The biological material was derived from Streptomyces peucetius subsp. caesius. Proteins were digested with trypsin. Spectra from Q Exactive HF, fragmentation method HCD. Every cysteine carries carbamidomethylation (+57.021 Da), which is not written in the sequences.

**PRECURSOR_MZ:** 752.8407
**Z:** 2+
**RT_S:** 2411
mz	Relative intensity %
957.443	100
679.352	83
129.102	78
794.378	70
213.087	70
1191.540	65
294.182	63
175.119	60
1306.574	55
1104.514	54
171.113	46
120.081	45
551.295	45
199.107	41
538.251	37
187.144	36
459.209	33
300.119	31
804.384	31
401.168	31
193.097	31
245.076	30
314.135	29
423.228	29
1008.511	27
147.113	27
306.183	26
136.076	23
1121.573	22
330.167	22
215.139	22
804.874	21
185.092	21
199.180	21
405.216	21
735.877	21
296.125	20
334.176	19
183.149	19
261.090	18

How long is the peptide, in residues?
13 residues.

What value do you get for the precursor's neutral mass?
Subtract 1.00728 from the m/z and multiply the result by 2: 1503.667 Da.

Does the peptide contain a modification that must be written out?
Modifications to report: none.

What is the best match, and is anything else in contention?
TPDSFYDQGATFR [99%]

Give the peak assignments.
y8 = 957.443, y6 = 679.352, y7 = 794.378, int. PD = 213.087, y10 = 1191.540, y1 = 175.119, y11 = 1306.574, y9 = 1104.514, a2 = 171.113, F immonium = 120.081, y5 = 551.295, b2 = 199.107, int. PDS = 300.119, b4 = 401.168, b3 = 314.135, y3 = 423.228, Y immonium = 136.076, int. PD-CO = 185.092, b3-H2O = 296.125

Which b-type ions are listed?
b2, b3 and b4.

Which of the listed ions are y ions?
y1, y3, y5, y6, y7, y8, y9, y10 and y11.